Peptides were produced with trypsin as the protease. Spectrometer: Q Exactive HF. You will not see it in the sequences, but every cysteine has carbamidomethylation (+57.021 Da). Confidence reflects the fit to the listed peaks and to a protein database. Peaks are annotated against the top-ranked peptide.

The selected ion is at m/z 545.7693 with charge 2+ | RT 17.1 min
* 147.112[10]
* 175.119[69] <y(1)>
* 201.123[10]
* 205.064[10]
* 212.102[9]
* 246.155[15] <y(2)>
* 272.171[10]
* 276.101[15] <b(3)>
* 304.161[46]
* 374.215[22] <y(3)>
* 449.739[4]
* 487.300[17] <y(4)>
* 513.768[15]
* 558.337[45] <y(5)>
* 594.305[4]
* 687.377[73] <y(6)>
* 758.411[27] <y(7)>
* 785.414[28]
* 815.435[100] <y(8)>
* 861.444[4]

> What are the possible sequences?
GSMGAEAIQAR (prob. 99%)

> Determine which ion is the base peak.
mz=815.435; ion=y(8); description=the last 8 residues (GAEAIQAR), charge 1+